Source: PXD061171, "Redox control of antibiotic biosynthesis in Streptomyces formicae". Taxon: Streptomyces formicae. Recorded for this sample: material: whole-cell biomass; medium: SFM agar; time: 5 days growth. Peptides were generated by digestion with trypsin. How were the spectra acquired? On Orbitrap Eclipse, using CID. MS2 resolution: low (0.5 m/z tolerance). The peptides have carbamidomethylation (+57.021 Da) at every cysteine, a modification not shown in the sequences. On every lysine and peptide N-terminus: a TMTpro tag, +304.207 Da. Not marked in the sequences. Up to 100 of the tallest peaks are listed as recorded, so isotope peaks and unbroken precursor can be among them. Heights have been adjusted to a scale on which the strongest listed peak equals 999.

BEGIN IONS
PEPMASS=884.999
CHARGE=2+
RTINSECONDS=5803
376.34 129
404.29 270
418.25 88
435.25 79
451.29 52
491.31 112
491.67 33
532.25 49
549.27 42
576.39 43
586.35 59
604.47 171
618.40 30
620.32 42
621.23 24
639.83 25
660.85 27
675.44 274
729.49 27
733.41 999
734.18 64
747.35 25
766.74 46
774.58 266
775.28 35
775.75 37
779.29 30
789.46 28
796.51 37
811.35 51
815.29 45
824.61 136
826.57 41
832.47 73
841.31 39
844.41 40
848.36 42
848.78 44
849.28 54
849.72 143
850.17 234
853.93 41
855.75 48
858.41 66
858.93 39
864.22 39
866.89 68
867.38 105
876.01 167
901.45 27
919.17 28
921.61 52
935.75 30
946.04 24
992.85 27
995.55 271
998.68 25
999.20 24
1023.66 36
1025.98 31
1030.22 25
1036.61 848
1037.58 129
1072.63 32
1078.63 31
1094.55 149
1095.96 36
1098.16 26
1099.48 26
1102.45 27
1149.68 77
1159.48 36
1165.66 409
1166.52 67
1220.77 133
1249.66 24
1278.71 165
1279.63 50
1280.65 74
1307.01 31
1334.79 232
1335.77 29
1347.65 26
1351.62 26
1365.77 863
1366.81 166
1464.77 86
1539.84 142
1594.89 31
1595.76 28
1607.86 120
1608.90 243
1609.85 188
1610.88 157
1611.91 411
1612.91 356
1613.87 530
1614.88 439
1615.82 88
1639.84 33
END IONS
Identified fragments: 435.25 = y3 +PYR, 549.27 = y4 +N, 620.32 = y5 +A, 733.41 = y6 +L, 848.36 = y7 +D, 995.55 = y8 +F, 1094.55 = y9 +V, 1165.66 = y10 +A, 1278.71 = y11 +I, 639.83 = y11 2+, 1365.77 = y12 +S, 404.29 = b1 +V, 491.31 = b2 +S, 604.47 = b3 +I, 675.44 = b4 +A, 774.58 = b5 +V, 921.61 = b6 +F, 1036.61 = b7 +D, 1149.68 = b8 +L, 1220.77 = b9 +A, 1334.79 = b10 +N, 1594.89 = b12 +PY, 418.25 = y3-NH3, 532.25 = y4-NH3, 1347.65 = y12-H2O, 586.35 = b3-H2O, 376.34 = a1, 576.39 = a3, 876.01 = precursor-H2O 2+, 1037.58 = b7 M+1, 1166.52 = y10 M+1, 1279.63 = y11 M+1, 1335.77 = b10 M+1, 1366.81 = y12 M+1, 1595.76 = b12 M+1
Leading candidate: VSIAVFDLANPYR (0.99)
Theoretical neutral mass: 1767.9844 Da
Cleavages seen: 11 of 12